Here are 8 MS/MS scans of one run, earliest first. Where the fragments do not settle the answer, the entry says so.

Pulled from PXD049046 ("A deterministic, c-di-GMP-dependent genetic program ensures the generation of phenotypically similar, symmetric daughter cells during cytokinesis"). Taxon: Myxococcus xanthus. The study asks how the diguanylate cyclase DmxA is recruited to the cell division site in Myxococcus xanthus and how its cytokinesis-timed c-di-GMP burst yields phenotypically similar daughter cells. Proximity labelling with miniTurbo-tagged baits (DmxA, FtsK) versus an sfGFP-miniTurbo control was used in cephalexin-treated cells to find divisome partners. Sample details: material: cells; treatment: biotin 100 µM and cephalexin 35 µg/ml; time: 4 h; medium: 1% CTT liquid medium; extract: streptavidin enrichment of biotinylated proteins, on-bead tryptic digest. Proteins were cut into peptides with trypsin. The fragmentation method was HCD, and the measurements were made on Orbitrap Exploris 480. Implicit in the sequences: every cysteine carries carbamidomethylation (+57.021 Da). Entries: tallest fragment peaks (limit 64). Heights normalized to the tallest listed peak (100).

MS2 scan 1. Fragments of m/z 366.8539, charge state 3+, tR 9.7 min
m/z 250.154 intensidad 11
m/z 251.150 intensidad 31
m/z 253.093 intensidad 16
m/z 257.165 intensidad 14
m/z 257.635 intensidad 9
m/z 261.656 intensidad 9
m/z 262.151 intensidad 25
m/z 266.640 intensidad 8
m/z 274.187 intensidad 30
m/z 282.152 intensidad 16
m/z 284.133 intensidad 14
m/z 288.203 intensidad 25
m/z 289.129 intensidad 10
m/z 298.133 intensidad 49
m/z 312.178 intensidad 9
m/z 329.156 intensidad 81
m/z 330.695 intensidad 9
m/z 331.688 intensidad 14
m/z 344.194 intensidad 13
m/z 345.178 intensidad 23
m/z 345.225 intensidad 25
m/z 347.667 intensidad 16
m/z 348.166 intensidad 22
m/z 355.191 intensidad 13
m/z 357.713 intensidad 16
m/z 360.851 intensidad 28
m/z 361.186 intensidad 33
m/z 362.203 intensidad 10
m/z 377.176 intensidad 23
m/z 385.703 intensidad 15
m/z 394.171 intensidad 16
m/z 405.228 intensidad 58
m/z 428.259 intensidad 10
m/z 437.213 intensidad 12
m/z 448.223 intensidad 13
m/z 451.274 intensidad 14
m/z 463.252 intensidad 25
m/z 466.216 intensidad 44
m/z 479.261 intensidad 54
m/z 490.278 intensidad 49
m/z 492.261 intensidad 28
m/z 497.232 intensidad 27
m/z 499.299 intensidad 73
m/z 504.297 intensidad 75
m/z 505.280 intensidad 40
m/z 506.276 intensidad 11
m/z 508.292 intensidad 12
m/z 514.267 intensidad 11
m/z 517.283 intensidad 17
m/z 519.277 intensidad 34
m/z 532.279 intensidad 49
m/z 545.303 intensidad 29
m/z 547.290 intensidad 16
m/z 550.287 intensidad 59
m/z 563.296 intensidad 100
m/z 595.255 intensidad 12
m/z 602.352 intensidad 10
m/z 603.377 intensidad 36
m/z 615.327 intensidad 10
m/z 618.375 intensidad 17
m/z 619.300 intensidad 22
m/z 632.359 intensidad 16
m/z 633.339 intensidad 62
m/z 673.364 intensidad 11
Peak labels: 274.187 y2, 405.228 y3, 504.297 y4, 633.339 y5, 385.703 y6(2+), 329.156 b3, 466.216 b4, 595.255 b5, 298.133 b5(2+), 347.667 b6(2+), 615.327 y5-18, 289.129 b5-18(2+), 360.851 p-18(3+), 361.186 p-18(3+) 13C
Peptide call: RGN[Deamidated]HEVMVR - very high, 98%

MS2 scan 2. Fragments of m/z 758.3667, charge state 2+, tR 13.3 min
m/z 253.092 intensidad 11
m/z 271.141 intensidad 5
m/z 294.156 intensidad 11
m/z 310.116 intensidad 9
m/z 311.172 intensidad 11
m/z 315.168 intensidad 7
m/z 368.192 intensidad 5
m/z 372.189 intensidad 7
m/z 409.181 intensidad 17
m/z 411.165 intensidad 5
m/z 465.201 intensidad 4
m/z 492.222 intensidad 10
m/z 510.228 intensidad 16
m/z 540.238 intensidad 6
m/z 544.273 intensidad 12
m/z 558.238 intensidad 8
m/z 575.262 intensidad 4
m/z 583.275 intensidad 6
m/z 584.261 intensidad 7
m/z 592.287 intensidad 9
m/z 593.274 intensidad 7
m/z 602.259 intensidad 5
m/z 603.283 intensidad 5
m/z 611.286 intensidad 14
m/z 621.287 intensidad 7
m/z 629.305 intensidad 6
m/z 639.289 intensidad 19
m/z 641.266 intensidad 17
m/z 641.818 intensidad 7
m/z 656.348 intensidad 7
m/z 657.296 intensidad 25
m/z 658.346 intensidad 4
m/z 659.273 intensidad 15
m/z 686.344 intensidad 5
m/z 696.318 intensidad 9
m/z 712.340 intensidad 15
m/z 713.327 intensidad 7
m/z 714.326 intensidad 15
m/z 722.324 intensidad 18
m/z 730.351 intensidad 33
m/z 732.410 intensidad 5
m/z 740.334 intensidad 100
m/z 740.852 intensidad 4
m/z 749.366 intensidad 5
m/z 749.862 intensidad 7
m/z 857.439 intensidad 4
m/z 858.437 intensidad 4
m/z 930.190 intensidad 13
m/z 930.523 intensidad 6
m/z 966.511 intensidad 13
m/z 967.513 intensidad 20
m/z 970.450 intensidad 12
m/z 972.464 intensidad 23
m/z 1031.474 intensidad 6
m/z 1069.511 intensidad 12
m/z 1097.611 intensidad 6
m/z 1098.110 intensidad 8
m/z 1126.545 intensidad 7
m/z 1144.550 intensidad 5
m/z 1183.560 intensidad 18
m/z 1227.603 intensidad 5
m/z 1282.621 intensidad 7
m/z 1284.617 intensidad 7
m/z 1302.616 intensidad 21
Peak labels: 544.273 y6, 1031.474 y10, 1144.550 y11, 1302.616 y13, 271.141 b3, 372.189 b4, 857.439 b8, 972.464 b9, 1069.511 b10, 1183.560 b11, 592.287 b11(2+), 1282.621 b12, 641.818 b12(2+), 315.168 y4-18, 1126.545 y11-18, 1284.617 y13-18, 583.275 b6-17, 712.340 b14-17(2+), 749.366 p-18(2+), 749.862 p-17(2+), 311.172 internal PNV, 368.192 internal PNVG, 858.437 b8 13C
Peptide call: NVGTLDKEDPNVGTG - very high, 99%

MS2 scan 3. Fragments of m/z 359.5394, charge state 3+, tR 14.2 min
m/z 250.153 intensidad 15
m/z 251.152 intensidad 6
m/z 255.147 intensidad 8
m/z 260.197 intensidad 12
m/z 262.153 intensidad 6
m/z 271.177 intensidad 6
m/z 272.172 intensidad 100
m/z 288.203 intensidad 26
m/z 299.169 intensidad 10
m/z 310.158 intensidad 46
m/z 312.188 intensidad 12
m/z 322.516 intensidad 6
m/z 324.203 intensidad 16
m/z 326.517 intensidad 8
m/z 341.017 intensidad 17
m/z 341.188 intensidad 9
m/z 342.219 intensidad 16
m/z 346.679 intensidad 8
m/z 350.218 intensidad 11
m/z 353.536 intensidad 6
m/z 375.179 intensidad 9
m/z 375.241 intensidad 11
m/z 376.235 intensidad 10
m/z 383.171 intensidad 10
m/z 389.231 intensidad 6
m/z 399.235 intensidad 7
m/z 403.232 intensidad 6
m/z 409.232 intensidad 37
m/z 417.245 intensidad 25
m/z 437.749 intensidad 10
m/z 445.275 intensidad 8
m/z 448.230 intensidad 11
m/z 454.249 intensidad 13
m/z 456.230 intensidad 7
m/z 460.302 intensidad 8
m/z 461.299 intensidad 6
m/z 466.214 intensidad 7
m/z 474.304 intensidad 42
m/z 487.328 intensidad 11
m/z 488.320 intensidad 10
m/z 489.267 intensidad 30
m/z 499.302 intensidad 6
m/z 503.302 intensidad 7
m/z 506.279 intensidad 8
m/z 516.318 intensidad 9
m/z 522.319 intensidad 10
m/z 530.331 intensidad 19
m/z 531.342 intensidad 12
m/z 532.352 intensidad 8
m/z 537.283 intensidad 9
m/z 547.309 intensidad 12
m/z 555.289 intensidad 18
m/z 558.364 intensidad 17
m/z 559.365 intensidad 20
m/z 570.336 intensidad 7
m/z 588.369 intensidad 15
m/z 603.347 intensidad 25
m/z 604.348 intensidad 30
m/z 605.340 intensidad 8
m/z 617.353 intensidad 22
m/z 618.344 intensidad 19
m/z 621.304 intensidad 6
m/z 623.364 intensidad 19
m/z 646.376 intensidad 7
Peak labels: 272.172 y2, 409.232 y3, 522.319 y4, 623.364 y5, 312.188 y5(2+), 489.267 y6(2+), 326.517 y6(3+), 454.249 b2, 555.289 b3, 255.147 y2-17, 605.340 y5-18, 537.283 b3-18, 353.536 p-18(3+)
Peptide call: VK[Biotin]TLHPR - high, 90%

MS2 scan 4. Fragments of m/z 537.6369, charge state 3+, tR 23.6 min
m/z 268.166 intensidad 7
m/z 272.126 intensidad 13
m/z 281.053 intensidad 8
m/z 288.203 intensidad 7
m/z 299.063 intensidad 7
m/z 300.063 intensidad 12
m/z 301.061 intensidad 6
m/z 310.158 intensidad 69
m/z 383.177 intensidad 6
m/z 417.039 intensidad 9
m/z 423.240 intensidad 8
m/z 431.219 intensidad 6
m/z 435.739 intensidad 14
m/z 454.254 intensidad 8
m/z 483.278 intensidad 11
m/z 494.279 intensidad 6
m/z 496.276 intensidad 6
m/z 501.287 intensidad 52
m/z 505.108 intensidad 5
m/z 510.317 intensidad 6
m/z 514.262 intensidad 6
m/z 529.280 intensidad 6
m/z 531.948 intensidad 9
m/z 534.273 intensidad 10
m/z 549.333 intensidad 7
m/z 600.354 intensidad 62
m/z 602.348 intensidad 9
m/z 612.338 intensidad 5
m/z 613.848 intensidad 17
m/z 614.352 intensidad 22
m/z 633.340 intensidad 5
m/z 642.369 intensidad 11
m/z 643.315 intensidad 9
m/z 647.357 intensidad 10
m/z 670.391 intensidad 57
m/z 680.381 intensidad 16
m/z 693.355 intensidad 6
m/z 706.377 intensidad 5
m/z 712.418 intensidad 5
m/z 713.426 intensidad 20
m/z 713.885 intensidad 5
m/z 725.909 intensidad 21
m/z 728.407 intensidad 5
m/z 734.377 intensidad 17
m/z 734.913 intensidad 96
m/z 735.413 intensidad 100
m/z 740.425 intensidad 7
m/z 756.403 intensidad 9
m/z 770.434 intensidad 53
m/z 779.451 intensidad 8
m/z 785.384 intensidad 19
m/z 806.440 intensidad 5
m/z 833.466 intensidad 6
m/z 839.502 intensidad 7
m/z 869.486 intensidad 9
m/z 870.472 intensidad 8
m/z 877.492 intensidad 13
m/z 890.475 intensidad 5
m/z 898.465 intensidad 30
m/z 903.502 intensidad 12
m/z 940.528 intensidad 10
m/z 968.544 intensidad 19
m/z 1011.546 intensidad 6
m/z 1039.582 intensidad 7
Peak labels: 501.287 y2, 600.354 y3, 713.426 y4, 549.333 y7(2+), 613.848 y8(2+), 670.391 y9(2+), 734.913 y10(2+), 770.434 y11(2+), 272.126 b3, 785.384 b7, 898.465 b8, 1011.546 b9, 483.278 y2-18, 725.909 y10-18(2+), 870.472 a8, 514.262 internal LERD, 614.352 y8(2+) 13C, 735.413 y10(2+) 13C
Peptide call: AAELERDLIVK[Biotin]K - high, 85% or AAELERDLIVKK[Biotin] - very low, 5%
These differ only in where the modification sits.

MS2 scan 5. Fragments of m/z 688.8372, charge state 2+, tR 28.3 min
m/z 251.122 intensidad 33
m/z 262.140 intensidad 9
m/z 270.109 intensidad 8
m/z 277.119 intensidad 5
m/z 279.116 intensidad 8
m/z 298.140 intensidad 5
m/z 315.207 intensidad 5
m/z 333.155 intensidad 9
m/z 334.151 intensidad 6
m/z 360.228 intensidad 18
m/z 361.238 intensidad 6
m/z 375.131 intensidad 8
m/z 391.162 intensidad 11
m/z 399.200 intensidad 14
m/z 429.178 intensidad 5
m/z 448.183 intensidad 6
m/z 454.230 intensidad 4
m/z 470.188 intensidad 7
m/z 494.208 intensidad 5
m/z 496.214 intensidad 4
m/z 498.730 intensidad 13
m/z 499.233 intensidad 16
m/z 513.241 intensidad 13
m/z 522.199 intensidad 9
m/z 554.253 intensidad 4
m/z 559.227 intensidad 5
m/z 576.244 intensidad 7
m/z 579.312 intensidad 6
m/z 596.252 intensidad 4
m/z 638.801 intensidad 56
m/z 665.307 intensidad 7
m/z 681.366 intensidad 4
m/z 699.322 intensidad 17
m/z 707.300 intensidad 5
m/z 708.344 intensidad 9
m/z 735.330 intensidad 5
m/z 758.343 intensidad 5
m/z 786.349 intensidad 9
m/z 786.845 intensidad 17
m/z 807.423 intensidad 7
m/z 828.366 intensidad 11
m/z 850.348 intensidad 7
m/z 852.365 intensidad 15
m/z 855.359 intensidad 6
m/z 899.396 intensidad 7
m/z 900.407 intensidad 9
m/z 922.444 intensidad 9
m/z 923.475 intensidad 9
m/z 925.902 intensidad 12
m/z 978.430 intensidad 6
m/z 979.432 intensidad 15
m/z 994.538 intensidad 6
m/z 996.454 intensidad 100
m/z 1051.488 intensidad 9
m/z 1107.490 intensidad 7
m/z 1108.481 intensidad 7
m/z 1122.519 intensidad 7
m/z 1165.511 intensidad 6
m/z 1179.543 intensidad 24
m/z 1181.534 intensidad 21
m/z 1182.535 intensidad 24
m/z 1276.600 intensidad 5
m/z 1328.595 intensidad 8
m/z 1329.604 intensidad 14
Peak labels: 579.312 y4, 708.344 y5, 807.423 y6, 922.444 y7, 1051.488 y8, 1122.519 y9, 1179.543 y10, 1276.600 y11, 638.801 y11(2+), 454.230 b5
Peptide call: VPGAEDVEAFWR as its M+1 isotope - very high, 99%

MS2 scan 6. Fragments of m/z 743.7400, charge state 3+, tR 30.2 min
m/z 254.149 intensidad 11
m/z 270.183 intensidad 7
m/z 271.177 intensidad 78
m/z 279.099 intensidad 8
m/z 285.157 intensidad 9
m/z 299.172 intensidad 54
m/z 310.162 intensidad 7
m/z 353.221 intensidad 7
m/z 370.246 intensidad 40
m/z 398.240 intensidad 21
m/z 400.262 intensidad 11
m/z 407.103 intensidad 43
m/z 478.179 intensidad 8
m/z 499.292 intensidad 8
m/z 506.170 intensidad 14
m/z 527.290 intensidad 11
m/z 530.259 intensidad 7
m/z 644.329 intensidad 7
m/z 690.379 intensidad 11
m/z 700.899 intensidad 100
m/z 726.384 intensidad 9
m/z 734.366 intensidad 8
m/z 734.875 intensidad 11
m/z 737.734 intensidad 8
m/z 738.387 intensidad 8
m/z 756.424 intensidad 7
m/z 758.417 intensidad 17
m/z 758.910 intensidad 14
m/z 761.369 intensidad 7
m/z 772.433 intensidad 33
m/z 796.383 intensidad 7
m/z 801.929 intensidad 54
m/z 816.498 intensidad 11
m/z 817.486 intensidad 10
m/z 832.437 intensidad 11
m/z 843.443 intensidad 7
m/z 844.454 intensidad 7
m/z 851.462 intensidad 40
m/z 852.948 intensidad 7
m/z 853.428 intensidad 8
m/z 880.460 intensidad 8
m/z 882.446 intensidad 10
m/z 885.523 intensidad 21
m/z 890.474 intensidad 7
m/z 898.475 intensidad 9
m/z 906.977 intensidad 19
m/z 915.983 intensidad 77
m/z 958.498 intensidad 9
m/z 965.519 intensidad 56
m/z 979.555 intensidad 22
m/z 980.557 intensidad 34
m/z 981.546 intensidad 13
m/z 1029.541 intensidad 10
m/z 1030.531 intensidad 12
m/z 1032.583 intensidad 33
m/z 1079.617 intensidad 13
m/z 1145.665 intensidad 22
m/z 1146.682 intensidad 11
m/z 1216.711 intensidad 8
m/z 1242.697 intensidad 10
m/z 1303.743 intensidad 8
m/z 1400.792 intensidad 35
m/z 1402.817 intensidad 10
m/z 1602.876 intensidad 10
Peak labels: 400.262 y4, 772.433 y7, 885.523 y8, 1032.583 y9, 1145.665 y10, 1216.711 y11, 1303.743 y12, 1400.792 y13, 700.899 y13(2+), 758.417 y14(2+), 1602.876 y15, 801.929 y15(2+), 851.462 y16(2+), 915.983 y17(2+), 965.519 y18(2+), 299.172 b4, 398.240 b5, 527.290 b6, 906.977 y17-18(2+), 271.177 a4, 370.246 a5, 499.292 a6, 737.734 p-17(3+), 254.149 internal PVG, 270.183 internal GLV
Peptide call: GAGLVEVSDPSALFLSERPVGK as its M+1 isotope - very high, 99%

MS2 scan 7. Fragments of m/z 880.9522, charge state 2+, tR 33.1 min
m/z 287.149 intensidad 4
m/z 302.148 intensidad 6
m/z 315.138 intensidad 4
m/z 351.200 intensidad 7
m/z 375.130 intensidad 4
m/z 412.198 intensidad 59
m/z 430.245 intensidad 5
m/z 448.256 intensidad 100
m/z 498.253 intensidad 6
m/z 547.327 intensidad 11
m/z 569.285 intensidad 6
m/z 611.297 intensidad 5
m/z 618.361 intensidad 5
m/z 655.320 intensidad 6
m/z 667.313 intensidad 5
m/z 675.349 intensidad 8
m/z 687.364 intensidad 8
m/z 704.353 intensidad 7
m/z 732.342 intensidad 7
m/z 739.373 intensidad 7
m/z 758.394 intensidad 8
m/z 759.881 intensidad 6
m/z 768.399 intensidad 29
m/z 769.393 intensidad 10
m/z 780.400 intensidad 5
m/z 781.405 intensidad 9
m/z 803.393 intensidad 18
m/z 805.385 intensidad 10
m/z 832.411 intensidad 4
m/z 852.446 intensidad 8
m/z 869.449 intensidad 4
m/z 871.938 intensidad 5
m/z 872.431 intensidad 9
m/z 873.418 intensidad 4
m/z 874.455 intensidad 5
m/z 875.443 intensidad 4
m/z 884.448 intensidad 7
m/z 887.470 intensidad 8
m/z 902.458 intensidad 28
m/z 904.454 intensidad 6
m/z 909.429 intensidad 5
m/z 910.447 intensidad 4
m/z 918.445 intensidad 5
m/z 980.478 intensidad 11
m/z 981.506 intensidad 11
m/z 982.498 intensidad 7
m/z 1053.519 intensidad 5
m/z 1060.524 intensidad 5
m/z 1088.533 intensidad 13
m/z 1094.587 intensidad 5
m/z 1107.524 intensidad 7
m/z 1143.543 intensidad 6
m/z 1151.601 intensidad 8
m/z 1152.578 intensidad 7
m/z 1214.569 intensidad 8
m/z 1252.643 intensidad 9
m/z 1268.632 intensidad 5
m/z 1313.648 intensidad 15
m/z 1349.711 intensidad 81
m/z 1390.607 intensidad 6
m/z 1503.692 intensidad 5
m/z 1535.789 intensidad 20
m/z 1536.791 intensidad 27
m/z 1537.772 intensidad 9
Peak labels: 351.200 y3, 448.256 y4, 547.327 y5, 618.361 y6, 852.446 y8, 981.506 y9, 1094.587 y10, 1151.601 y11, 1252.643 y12, 1349.711 y13, 675.349 y13(2+), 1535.789 y14, 768.399 y14(2+), 832.411 y15(2+), 412.198 b3, 667.313 b6, 780.400 b7, 909.429 b8, 980.478 b9, 1143.543 b10, 1214.569 b11, 1313.648 b12, 430.245 y4-18, 759.881 y14-17(2+), 871.938 p-18(2+), 872.431 p-17(2+), 302.148 internal PFG, 498.253 internal PTGLE, 1536.791 y14 13C
Peptide call: PQWPTGLEAYAVPFGK - very high, 99%

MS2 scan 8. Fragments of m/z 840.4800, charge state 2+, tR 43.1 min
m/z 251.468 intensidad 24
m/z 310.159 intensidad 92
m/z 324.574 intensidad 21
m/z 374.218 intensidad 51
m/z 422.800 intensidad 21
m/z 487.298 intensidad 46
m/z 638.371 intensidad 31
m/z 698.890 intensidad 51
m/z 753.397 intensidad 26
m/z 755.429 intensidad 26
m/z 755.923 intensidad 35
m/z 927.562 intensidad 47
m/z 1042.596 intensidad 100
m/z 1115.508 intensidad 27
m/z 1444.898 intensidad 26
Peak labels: 374.218 y4, 487.298 y5, 927.562 y9, 1042.596 y10, 698.890 y11(2+), 755.429 y12(2+), 638.371 b4, 753.397 b5
Peptide call: LGLK[Biotin]DVELVLGAAR - low, 40%